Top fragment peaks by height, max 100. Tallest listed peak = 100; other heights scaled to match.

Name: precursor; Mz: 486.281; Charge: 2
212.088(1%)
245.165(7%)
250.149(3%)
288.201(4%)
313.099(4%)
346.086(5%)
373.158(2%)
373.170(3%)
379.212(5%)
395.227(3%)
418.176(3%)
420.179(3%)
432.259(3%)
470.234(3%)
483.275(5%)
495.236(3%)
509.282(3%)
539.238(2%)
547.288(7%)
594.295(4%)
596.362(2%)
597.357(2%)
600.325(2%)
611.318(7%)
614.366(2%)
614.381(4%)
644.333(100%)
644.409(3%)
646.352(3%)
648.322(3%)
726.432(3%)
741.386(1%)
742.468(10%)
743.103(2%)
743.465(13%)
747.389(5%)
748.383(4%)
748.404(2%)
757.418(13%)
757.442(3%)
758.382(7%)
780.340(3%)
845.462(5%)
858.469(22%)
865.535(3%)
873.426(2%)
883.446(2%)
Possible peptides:
1. ITLPDGSIR [0.99]
Mods: none; Formula: C42H74N12O14; Calculated monoisotopic mass: 970.5447 Da; Bond coverage: 6 of 8; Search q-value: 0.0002; From protein: Threonine--tRNA ligase (thrS, A5FP01); Species: Flavobacterium johnsoniae; Stretches of unproven order: G6-S7, I8-R9
Peak annotations:
288.201: y2
432.259: y4
547.288: y5
644.333: y6
757.418: y7
379.212: y7^2
858.469: y8
373.170: internal DGSI

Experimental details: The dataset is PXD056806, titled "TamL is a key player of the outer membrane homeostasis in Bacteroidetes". The sample analysed here came from Flavobacterium johnsoniae. Sample conditions: medium: CYE medium. Protease used: trypsin. Spectrometer: timsTOF Pro.